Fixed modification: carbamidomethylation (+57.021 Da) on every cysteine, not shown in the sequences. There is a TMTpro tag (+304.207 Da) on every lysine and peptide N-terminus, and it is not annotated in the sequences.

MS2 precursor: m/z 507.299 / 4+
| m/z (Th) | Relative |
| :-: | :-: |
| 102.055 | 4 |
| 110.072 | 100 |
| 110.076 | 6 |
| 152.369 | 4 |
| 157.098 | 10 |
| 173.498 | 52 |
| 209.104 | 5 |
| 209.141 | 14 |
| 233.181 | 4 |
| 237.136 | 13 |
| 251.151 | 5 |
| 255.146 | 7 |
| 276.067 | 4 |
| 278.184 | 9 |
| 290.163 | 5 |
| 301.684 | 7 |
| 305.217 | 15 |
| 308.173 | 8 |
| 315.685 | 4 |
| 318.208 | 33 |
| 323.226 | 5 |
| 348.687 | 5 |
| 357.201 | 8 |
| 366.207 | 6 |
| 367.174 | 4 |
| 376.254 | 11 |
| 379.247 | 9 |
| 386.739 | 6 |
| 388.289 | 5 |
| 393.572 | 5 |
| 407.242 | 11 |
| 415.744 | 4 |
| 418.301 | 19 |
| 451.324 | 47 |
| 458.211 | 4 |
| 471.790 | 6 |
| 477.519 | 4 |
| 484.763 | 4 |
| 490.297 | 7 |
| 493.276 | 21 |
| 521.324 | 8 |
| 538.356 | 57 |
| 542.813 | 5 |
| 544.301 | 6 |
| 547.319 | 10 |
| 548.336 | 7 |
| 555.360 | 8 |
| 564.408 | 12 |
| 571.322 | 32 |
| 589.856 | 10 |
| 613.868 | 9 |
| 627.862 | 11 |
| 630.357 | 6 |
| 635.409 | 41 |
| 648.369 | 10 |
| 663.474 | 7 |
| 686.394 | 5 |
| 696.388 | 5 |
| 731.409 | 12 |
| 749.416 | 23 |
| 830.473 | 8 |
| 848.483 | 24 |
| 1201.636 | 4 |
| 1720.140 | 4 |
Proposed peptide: ANGTTVHVGIHPSK
P(correct): 0.99
Formula: C77[13C]14H150N22[15N]4O25 | Theoretical neutral mass: 2025.1617 Da | Bonds covered: 13 of 13 | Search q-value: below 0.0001 | Neutral mass: 2025.167 Da | Residues the ladder does not order: none
Fragment annotation: imm H = 110.072, internal VG = 157.098, internal VH-28 = 209.141, internal VH = 237.136, internal IH = 251.151, whole tag = 305.217, internal GIH = 308.173, y3^2 = 318.208, b1 = 376.254, y4^2 = 386.739, y8^3 = 393.572, internal HVGI = 407.242, y1 = 451.324, y6^2 = 471.790, b7-17^2 = 484.763, b2 = 490.297, b7^2 = 493.276, y7^2 = 521.324, y2 = 538.356, b8^2 = 542.813, b3 = 547.319, b9^2 = 571.322, y8^2 = 589.856, b10^2 = 627.862, b4-18 = 630.357, y3 = 635.409, b4 = 648.369, b11^2 = 696.388, b5-18 = 731.409, b5 = 749.416, b6-18 = 830.473, b6 = 848.483

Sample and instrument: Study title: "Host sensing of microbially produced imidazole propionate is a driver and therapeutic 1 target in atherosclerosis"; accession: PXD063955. The sample comes from Mus musculus. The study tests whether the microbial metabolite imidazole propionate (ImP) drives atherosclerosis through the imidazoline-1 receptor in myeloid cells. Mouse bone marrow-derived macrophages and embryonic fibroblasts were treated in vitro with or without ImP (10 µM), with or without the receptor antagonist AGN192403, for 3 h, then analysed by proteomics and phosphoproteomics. Digestion was done with trypsin. Note that the data were acquired on Orbitrap Fusion with HCD fragmentation.